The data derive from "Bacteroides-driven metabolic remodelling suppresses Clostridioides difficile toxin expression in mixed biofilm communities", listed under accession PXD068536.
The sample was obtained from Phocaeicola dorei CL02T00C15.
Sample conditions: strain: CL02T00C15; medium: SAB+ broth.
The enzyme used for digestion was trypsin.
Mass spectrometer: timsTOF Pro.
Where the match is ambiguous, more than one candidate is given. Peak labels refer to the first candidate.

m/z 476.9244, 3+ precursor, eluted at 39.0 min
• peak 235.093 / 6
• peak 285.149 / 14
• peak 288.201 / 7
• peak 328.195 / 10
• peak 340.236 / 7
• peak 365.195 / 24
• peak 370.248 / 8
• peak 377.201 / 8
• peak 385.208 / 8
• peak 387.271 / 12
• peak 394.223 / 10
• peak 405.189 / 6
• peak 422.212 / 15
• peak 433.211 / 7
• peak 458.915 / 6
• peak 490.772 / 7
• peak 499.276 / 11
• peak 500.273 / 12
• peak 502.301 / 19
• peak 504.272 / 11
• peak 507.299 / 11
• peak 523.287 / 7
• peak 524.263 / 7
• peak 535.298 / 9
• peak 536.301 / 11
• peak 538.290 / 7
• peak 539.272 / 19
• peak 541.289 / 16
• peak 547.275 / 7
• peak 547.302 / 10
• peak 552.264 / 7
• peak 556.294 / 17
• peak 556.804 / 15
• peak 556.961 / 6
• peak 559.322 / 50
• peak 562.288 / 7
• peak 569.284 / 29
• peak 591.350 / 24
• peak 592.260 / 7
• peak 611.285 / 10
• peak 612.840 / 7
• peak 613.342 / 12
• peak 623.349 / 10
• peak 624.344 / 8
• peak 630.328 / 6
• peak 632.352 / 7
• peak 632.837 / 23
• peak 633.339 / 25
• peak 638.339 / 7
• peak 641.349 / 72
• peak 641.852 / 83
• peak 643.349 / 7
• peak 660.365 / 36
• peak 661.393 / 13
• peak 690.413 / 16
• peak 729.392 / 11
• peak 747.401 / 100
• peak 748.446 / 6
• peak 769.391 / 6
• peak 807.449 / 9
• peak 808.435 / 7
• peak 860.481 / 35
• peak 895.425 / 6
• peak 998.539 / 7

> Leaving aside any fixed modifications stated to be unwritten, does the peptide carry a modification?
No.

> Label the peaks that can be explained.
288.201 y2
387.271 y3
502.301 y4
559.322 y5
660.365 y6
747.401 y7
860.481 y8
499.276 y9^2
556.294 y10^2
612.840 y11^2
641.349 y12^2
569.284 b5
285.149 b5^2
769.391 b7
385.208 b7^2
370.248 y3-NH3
643.349 y6-NH3
729.392 y7-H2O
365.195 y7-H2O^2
547.302 y10-H2O^2
632.352 y12-H2O^2
632.837 y12-NH3^2
552.264 b5-NH3
562.288 b11-H2O^2
541.289 a5
422.212 GINH internal
633.339 y12-NH3^2 isotope
641.852 y12^2 isotope

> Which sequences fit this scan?
FGINHISTGDVLR [99%]

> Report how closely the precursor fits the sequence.
Against the calculated m/z of 476.9246, the error is -0.5 ppm.